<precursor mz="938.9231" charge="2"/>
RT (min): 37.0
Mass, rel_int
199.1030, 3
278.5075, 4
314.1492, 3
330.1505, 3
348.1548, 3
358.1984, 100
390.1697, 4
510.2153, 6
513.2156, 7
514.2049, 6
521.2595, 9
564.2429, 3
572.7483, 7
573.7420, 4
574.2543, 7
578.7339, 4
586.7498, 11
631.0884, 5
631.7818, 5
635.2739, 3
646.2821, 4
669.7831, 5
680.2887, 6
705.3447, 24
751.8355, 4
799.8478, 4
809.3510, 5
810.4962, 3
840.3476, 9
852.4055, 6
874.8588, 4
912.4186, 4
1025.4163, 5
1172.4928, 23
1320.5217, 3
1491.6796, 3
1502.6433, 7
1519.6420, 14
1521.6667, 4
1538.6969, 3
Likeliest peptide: NSGNHC(+57.02)GIANFPSYPEI
Certainty: probable, 90%
Chemical formula: C81H117N23O27S; Calculated mass: 1875.8210 Da; Intensity explained: 71%; Bonds covered: 7 of 16; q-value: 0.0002; Order taken from the database: N1-H5, C6-I8, A9-N10, P15-I17
Peaks accounted for: int. PSY = 348.1548 | y3 = 358.1984 | int. YPE = 390.1697 | b5 = 510.2153 | b10 2+ = 513.2156 | y4 = 521.2595 | int. PSYPE = 574.2543 | b11 2+ = 586.7498 | b12 2+ = 635.2739 | b13-H2O 2+ = 669.7831 | y6 = 705.3447 | b15-H2O 2+ = 799.8478 | b8 = 840.3476 | y7 = 852.4055 | b10 = 1025.4163 | b11 = 1172.4928 | b14 = 1519.6420

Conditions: Organism of origin: Ovis aries. Enzyme used for proteolysis: trypsin. Spectrometer: timsTOF Pro.